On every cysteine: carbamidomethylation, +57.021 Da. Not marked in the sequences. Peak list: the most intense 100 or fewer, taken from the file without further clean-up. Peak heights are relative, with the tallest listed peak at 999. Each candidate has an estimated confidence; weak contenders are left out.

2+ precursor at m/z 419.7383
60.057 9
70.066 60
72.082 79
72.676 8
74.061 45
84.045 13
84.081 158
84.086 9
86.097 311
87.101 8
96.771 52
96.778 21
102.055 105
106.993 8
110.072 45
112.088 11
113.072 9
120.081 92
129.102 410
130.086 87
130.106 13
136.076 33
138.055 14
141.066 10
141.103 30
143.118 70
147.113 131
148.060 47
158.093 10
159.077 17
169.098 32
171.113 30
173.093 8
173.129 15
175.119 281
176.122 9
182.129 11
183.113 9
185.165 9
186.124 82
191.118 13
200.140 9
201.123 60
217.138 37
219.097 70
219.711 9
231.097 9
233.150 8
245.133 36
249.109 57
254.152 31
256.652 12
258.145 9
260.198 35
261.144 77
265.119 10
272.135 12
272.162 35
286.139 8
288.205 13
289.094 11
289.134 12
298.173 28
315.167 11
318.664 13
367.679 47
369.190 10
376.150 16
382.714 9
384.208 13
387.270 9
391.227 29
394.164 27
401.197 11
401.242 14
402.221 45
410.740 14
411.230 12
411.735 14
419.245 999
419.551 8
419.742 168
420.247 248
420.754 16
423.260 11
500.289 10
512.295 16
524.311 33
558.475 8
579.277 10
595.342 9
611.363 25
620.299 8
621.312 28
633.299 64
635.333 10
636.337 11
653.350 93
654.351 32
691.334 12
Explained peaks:
  74.061 imm. T
  84.045 imm. E-H2O
  84.081 imm. K-NH3
  86.097 imm. L/I
  87.101 imm. L/I isotope
  102.055 imm. E
  129.102 y1-H2O
  130.086 y1-NH3
  130.106 y1-H2O isotope
  136.076 imm. Y
  147.113 y1
  169.098 b2-NH3
  186.124 b2
  260.198 y2
  315.167 b3
  318.664 y5-NH3 2+
  376.150 int. ETY-H2O
  382.714 y6-NH3 2+
  391.227 y6 2+
  394.164 int. ETY
  411.230 precursor-NH3 2+
  423.260 y3
  524.311 y4
  579.277 b5
  635.333 y5-H2O
  653.350 y5
  654.351 y5 isotope
Possible identities:
1) GKETYLK - 0.98
Elemental formula: C38H63N9O12
Calculated monoisotopic mass: 837.4596 Da
Precursor mass error: +2.9 ppm
Backbone bonds with an ion: 6 of 6
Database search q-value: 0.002

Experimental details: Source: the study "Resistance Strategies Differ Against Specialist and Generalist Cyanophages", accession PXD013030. Experimental condition: organism: Synechococcus; treatment: cyanophage infection. The protein sample was treated with trypsin for digestion. Spectra were acquired by HCD fragmentation; the instrument was Q Exactive.